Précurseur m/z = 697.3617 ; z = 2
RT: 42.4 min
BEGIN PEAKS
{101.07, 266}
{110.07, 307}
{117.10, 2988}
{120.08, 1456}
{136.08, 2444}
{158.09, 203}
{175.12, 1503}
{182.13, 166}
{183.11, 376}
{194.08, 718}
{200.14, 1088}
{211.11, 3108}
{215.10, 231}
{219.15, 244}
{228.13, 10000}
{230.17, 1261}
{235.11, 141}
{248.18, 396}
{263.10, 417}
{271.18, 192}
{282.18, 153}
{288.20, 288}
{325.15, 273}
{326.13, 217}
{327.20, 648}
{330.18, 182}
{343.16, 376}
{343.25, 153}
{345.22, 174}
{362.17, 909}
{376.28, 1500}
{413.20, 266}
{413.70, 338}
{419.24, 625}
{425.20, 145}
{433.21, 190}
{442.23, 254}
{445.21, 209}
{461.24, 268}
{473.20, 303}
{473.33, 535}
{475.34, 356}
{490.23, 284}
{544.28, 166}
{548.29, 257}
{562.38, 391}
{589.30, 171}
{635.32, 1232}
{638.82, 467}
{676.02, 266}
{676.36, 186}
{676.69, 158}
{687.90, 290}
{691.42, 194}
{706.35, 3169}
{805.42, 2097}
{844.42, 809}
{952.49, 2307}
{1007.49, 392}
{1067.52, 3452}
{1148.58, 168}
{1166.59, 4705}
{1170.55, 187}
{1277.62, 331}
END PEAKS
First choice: VQVDFVASEMLR (confidence 99%)
Monoisotopic mass: 1392.7071 Da
Precursor error: +1.2 ppm
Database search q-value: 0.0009
From protein: Outer membrane homotrimeric porin (DQK91_00960, A0A6P1ZL49)
Observed mass: 1392.709 Da
Fragment ions:
imm(Q): 101.07
imm(F): 120.08
y1-NH3: 158.09
y1: 175.12
a2: 200.14
b2-NH3: 211.11
int. VD: 215.10
b2: 228.13
int. DF-CO: 235.11
int. DF: 263.10
y2-NH3: 271.18
y2: 288.20
b3: 327.20
int. QVD: 343.16
int. VDF: 362.17
y3: 419.24
b4-NH3: 425.20
int. DFVA: 433.21
b4: 442.23
int. VDFV: 461.24
int. QVDF: 490.23
y4: 548.29
b5: 589.30
y5: 635.32
y11-H2O++: 638.82
y6: 706.35
y7: 805.42
y8: 952.49
y9: 1067.52
y10-H2O: 1148.58
y10: 1166.59
y11-NH3: 1277.62

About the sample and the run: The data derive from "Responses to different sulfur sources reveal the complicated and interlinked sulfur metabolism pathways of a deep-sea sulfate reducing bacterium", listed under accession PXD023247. Sample organism: Oceanidesulfovibrio marinus. Enzyme used for proteolysis: trypsin. Precursors were fragmented using HCD; instrument: Q Exactive Plus.